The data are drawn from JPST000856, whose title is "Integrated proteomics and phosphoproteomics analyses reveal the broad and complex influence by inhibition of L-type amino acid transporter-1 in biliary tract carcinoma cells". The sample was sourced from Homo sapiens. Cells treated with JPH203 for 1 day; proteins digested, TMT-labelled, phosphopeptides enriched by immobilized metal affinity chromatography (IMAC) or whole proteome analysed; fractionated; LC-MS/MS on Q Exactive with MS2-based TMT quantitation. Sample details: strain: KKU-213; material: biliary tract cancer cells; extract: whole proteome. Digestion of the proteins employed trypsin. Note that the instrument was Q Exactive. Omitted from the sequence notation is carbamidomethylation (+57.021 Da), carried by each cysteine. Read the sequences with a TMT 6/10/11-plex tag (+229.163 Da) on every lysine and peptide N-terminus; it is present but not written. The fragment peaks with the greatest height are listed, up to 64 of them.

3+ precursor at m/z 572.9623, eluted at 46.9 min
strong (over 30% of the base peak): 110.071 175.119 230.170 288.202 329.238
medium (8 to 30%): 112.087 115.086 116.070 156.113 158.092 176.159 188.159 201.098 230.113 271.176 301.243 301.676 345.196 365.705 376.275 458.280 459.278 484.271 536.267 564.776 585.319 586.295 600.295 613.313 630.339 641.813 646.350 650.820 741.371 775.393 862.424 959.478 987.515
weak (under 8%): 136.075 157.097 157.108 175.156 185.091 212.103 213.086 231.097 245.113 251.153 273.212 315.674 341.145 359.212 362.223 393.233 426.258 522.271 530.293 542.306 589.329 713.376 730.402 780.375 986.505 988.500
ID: DREQPSEGATELR
Confidence in the match: 99%
Modifications: only the fixed ones; Molecular formula: C67[13C]4H118N21[15N]O27; Precursor error: +0.5 ppm; Matched intensity: 62%; Backbone bonds with an ion: 12 of 12; From protein: Ras-responsive element-binding protein 1 (RREB1, Q92766); Location: 1291-1303; Residues the ladder does not order: none
Fragment matches: [(112.087, "Imm-R-NH3"), (157.097, "internal PS-CO"), (157.108, "y1-H2O"), (158.092, "y1-NH3"), (175.119, "y1"), (185.091, "internal PS"), (212.103, "internal GAT-H2O"), (213.086, "internal TE-H2O"), (230.113, "internal GAT"), (230.170, "intact tag"), (231.097, "internal TE"), (251.153, "b2^2"), (271.176, "y2-NH3"), (288.202, "y2"), (315.674, "b3^2"), (345.196, "b1"), (484.271, "b2-NH3"), (536.267, "b7^2"), (564.776, "b8^2"), (589.329, "y5"), (600.295, "b9^2"), (613.313, "b3-NH3"), (630.339, "b3"), (641.813, "b10-H2O^2"), (646.350, "y6"), (650.820, "b10^2"), (741.371, "b4-NH3"), (775.393, "y7"), (862.424, "y8"), (959.478, "y9")]